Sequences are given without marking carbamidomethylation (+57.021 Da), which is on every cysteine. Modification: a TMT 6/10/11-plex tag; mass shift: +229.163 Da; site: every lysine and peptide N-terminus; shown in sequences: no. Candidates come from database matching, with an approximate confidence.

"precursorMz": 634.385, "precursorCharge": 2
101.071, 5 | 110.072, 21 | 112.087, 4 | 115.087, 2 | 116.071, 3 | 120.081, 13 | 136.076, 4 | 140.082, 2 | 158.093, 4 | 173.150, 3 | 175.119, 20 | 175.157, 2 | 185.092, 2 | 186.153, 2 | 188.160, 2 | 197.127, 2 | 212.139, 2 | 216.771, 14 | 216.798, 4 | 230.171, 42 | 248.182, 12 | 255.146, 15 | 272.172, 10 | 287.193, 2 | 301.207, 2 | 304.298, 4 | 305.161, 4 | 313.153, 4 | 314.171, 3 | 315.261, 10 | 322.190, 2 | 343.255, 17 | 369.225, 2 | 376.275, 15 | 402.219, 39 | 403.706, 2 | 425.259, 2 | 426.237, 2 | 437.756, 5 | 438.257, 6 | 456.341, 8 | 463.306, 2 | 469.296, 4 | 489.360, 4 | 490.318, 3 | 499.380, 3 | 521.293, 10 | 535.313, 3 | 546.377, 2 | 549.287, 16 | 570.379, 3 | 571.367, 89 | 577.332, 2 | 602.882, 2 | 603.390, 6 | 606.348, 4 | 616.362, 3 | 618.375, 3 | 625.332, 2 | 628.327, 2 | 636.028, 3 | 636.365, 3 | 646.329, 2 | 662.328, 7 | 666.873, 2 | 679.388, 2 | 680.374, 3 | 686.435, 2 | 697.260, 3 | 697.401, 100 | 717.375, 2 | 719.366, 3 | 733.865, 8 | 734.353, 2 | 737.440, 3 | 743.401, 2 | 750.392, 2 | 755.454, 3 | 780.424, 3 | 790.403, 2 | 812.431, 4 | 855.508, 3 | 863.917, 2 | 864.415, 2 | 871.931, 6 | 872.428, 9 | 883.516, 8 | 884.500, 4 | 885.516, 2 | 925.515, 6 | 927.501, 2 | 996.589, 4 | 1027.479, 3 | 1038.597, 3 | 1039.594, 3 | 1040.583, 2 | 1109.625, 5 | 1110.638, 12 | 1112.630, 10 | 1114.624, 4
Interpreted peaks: 697.401 -> y6; 571.367 -> b3; 230.171 -> intact tag; 175.119 -> y1; 343.255 -> b1; 255.146 -> y2-NH3; 272.172 -> y2; 315.261 -> a1; 456.341 -> b2; 883.516 -> b6; 925.515 -> y8; 101.071 -> immonium Q; 158.093 -> y1-NH3; 112.087 -> immonium R-NH3; 996.589 -> b7; 812.431 -> y7; 313.153 -> int PSQ; 680.374 -> y6-NH3; 737.440 -> b5-H2O; 755.454 -> b5; 426.237 -> int PSQI; 679.388 -> y6-H2O; 185.092 -> int PS
Best hit: LLDPSQIPR
Estimated confidence: 0.99
Modified residues: only the fixed ones
Calculated monoisotopic mass: 1266.7499 Da
Explained intensity: 50%
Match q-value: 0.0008
From protein: Alpha-1,3-glucosyltransferase (Alg8, E9PT91)
Position in protein: 375-383
Species: Rattus norvegicus
Precursor neutral mass: 1266.755 Da

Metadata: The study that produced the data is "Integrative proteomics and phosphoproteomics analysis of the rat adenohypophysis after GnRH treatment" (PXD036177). The sample derives from Rattus norvegicus. Sample conditions: material: adenohypophysis; multiplexed conditions: negative control and GnRH (gonadorelin) treated. Digestion: trypsin. The instrument was Q Exactive HF, and the fragmentation method was HCD.